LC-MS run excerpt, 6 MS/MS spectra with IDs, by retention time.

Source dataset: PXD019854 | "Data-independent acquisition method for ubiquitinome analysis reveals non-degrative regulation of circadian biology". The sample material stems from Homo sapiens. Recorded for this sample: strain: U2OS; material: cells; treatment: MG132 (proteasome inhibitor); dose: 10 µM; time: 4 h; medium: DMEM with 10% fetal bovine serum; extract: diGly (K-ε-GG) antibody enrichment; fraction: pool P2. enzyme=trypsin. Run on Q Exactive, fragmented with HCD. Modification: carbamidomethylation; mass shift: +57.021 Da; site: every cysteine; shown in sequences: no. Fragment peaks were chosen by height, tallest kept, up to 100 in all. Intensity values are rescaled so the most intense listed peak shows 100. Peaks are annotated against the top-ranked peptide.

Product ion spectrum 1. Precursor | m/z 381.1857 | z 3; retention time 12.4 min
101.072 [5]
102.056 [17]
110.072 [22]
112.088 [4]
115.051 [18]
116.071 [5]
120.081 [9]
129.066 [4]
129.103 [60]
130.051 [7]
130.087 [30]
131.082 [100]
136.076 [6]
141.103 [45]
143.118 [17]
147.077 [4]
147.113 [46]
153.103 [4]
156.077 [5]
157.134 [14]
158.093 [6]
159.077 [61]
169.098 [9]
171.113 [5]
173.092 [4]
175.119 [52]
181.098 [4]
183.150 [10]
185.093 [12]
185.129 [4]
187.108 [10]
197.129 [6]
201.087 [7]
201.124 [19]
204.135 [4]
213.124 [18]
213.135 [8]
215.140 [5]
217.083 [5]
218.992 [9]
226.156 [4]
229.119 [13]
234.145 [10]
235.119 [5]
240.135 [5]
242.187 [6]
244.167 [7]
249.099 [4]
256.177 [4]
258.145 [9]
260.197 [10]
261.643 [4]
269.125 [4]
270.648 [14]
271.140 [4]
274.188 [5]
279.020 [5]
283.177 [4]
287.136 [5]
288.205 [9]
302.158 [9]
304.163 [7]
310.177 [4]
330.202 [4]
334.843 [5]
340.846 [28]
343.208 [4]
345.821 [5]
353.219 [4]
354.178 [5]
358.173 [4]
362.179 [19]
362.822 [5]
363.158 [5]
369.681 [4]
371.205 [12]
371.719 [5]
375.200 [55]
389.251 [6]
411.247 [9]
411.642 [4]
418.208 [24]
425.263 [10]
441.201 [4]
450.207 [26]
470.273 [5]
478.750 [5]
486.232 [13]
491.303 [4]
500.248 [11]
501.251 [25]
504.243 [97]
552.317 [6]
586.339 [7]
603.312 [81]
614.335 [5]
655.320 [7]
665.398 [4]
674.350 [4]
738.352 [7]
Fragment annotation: 175.119 = y1 +R, 288.205 = y2 +L, 425.263 = y3 +H, 213.135 = y3(2+), 270.648 = y4(2+) +D, 655.320 = y5 +D, 450.207 = y7(2+) +PM(ox), 158.093 = y1-NH3, 261.643 = y4-H2O(2+), 738.352 = y6-CH4SO, 418.208 = y7-CH4SO(2+), 441.201 = y7-H2O(2+), 110.072 = imm H, 112.088 = imm R-NH3
Ranked matches:
- K(gg)PM(ox)DDHLR: 0.90
PTMs: a diglycine remnant of ubiquitin on K1 and oxidation on M3; Formula: C46H76N16O16S; Order not fixed by the main ion series: P2-M3

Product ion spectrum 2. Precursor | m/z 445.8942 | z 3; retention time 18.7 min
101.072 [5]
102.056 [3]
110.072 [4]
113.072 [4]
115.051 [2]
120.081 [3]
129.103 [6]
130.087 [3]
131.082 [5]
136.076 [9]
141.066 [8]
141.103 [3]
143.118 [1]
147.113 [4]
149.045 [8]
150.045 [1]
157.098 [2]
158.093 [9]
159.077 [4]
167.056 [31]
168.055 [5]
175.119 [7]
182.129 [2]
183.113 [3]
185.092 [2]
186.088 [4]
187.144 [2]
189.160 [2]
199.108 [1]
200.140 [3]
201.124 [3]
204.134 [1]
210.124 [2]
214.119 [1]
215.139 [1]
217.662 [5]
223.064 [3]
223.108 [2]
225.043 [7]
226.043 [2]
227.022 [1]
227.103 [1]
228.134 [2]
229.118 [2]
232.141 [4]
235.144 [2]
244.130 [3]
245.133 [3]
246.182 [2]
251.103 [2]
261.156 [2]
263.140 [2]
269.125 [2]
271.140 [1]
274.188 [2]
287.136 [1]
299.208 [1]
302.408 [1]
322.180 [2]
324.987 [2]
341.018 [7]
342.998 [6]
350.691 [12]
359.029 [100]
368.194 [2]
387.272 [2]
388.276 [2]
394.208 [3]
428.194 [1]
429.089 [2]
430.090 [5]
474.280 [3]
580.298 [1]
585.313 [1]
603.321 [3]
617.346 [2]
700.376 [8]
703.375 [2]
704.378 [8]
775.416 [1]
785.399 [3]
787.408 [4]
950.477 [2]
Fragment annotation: 175.119 = y1 +R, 232.141 = y2 +G, 474.280 = y3 +K(gg), 603.321 = y4 +E, 700.376 = y5 +P, 350.691 = y5(2+), 787.408 = y6 +S, 394.208 = y6(2+), 950.477 = y7 +Y, 159.077 = b2 +GT, 287.136 = b3 +Q, 158.093 = y1-NH3, 585.313 = y4-H2O, 580.298 = y9-H2O(2+), 141.066 = b2-H2O, 269.125 = b3-H2O, 368.194 = b4-H2O, 131.082 = a2, 101.072 = imm Q, 102.056 = imm E, 136.076 = imm Y
Ranked matches:
- GTQVYSPEK(gg)GR: 0.99
PTMs: a diglycine remnant of ubiquitin on K9; Formula: C56H90N18O20; Order not fixed by the main ion series: G1-T2

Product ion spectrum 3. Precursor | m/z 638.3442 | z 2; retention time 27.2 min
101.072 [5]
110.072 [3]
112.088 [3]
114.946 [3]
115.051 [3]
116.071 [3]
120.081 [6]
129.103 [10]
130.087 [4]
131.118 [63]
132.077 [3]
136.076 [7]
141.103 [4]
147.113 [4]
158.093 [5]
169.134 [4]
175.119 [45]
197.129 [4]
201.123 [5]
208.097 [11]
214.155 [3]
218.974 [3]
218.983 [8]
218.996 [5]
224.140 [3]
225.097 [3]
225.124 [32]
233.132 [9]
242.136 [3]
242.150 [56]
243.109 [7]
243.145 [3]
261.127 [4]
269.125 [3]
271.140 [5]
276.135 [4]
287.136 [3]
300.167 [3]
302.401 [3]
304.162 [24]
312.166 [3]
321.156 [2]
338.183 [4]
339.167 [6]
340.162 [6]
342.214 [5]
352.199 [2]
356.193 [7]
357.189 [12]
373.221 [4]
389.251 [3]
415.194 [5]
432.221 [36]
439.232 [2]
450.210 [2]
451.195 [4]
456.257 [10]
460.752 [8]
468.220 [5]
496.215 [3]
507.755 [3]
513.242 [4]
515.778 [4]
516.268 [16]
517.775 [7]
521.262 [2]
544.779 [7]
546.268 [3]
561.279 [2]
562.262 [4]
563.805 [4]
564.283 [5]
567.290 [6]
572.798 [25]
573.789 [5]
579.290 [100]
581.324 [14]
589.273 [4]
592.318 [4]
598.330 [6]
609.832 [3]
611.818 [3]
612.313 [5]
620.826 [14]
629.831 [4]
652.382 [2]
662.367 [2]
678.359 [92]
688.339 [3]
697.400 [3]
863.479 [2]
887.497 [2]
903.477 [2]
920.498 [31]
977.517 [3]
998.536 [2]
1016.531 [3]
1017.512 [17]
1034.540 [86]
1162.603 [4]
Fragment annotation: 175.119 = y1 +R, 304.162 = y2 +E, 432.221 = y3 +Q, 579.290 = y4 +F, 678.359 = y5 +V, 920.498 = y6 +K(gg), 460.752 = y6(2+), 1034.540 = y7 +N, 517.775 = y7(2+), 1162.603 = y8 +Q, 242.150 = b2 +LQ, 356.193 = b3 +N, 598.330 = b4 +K(gg), 697.400 = b5 +V, 158.093 = y1-NH3, 287.136 = y2-NH3, 415.194 = y3-NH3, 561.279 = y4-H2O, 562.262 = y4-NH3, 903.477 = y6-NH3, 1016.531 = y7-H2O, 1017.512 = y7-NH3, 572.798 = y8-H2O(2+), 224.140 = b2-H2O, 225.124 = b2-NH3, 338.183 = b3-H2O, 339.167 = b3-NH3, 214.155 = a2, 629.831 = prec-NH3(2+), 243.109 = internal QN, 276.135 = internal FQ, 342.214 = internal K(gg)V, 357.189 = internal NK(gg), 456.257 = internal NK(gg)V, 101.072 = imm Q, 112.088 = imm R-NH3, 120.081 = imm F
Ranked matches:
- LQNK(gg)VFQER: 0.99
PTMs: a diglycine remnant of ubiquitin on K4; Formula: C55H90N18O17; Order not fixed by the main ion series: none

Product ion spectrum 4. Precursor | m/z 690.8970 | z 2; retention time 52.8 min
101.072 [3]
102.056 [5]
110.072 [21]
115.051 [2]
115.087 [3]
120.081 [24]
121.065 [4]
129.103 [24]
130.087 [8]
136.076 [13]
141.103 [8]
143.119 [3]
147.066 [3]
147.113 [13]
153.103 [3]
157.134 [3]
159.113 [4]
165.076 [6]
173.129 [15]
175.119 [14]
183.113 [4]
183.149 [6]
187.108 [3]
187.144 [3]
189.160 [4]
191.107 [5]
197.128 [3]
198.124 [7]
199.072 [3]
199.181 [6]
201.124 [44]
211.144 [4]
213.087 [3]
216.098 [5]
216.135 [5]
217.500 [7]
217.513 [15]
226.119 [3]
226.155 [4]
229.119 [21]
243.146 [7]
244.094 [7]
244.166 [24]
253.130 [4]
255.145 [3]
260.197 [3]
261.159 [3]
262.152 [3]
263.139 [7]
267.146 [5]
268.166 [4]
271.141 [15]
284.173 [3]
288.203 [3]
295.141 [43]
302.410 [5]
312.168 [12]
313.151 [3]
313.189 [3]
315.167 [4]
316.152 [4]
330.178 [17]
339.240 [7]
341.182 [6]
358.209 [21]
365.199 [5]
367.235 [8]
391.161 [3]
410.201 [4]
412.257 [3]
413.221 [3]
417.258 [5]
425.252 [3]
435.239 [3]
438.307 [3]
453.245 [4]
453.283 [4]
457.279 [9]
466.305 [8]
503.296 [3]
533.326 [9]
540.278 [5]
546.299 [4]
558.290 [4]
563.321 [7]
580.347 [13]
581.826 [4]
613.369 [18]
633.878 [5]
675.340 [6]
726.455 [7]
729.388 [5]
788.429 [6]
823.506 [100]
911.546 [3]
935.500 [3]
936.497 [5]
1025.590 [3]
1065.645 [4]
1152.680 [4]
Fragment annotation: 147.113 = y1 +K, 244.166 = y2 +P, 358.209 = y3 +N, 457.279 = y4 +V, 613.369 = y6 +GV, 726.455 = y7 +I, 823.506 = y8 +P, 412.257 = y8(2+), 1065.645 = y9 +K(gg), 533.326 = y9(2+), 1152.680 = y10 +S, 229.119 = b2 +DL, 316.152 = b3 +S, 558.290 = b4 +K(gg), 129.103 = y1-H2O, 130.087 = y1-NH3, 226.155 = y2-H2O, 341.182 = y3-NH3, 540.278 = b4-H2O, 503.296 = b9-H2O(2+), 201.124 = a2, 268.166 = internal PIG, 313.189 = internal VVN, 367.235 = internal PIGV, 453.283 = internal K(gg)PI, 466.305 = internal PIGVV, 580.347 = internal PIGVVN
Ranked matches:
- DLSK(gg)PIGVVNPK: 0.99
PTMs: a diglycine remnant of ubiquitin on K4; Formula: C61H105N17O19; Order not fixed by the main ion series: D1-L2, G7-V8

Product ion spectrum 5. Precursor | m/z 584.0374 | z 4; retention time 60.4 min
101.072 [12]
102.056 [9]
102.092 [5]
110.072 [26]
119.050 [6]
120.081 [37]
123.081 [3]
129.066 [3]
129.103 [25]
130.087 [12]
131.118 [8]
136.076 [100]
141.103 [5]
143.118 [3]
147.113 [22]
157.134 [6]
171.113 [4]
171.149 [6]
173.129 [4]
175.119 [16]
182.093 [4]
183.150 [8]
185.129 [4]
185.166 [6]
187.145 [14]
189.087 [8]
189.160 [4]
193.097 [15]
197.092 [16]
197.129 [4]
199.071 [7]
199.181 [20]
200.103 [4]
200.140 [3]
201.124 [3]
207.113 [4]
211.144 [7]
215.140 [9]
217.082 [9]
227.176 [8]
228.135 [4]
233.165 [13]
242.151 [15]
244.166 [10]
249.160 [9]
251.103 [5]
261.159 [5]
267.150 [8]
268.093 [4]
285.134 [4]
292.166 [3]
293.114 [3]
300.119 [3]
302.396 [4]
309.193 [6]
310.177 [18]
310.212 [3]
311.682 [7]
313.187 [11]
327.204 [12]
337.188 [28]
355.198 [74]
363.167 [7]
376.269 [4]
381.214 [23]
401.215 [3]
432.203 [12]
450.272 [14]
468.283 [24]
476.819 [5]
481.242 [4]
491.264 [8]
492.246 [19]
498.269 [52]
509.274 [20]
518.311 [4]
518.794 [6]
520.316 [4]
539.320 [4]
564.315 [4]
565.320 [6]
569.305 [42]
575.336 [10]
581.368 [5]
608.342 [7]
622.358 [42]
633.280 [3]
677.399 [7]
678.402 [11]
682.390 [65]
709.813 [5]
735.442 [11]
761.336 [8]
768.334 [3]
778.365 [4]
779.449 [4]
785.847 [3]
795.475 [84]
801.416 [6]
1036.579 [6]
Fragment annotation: 147.113 = y1 +K, 310.177 = y2 +Y, 381.214 = y3 +A, 509.274 = y4 +Q, 622.358 = y5 +I, 311.682 = y5(2+), 735.442 = y6 +I, 432.203 = b3 +FFH, 633.280 = b5 +SN, 761.336 = b6 +Q, 129.103 = y1-H2O, 130.087 = y1-NH3, 292.166 = y2-H2O, 491.264 = y4-H2O, 492.246 = y4-NH3, 267.150 = a2, 313.187 = internal IQA, 363.167 = internal QAY, 101.072 = imm Q, 102.056 = imm E, 110.072 = imm H, 120.081 = imm F, 136.076 = imm Y
Ranked matches:
- FFHSNQK(gg)DTSEYIIQAYK: 0.99
PTMs: a diglycine remnant of ubiquitin on K7; Formula: C106H153N27O33; Order not fixed by the main ion series: F1-H3, S4-N5, K7-Y12

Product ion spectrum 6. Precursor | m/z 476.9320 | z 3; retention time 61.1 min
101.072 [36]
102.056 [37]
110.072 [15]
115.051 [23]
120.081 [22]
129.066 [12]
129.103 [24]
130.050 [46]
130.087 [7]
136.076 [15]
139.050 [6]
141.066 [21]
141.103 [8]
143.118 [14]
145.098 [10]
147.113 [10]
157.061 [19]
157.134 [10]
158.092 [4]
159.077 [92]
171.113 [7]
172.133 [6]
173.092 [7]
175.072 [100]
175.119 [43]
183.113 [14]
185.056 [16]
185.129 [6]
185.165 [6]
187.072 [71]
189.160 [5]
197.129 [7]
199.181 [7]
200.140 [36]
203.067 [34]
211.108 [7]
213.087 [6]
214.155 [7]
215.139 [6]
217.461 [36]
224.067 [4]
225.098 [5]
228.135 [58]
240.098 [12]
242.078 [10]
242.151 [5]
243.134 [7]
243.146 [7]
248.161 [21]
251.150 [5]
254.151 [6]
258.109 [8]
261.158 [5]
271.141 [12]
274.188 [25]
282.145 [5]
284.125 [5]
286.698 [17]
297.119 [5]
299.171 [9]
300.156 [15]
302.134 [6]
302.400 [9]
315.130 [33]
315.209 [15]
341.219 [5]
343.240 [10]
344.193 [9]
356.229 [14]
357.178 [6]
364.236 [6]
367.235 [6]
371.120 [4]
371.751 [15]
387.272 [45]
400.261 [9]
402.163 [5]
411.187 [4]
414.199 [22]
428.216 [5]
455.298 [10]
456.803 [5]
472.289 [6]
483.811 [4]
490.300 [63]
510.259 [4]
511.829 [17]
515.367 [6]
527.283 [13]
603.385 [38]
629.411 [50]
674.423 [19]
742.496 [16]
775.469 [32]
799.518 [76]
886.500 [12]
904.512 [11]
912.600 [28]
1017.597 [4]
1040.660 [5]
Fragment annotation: 175.119 = y1 +R, 274.188 = y2 +V, 387.272 = y3 +L, 629.411 = y4 +K(gg), 315.209 = y4(2+), 742.496 = y5 +I, 371.751 = y5(2+), 799.518 = y6 +G, 400.261 = y6(2+), 912.600 = y7 +L, 456.803 = y7(2+), 1040.660 = y8 +Q, 203.067 = b2 +DS, 158.092 = y1-NH3, 185.056 = b2-H2O, 242.078 = b3-H2O, 371.120 = b4-H2O, 175.072 = a2, 297.119 = internal GEQ-H2O, 299.171 = internal QLG, 315.130 = internal GEQ, 402.163 = internal SGEQ, 428.216 = internal GEQL, 455.298 = internal K(gg)LV, 101.072 = imm Q, 102.056 = imm E
Ranked matches:
- DSGEQLGIK(gg)LVR: 0.99
PTMs: a diglycine remnant of ubiquitin on K9; Formula: C60H105N19O21; Order not fixed by the main ion series: D1-S2, G3-E4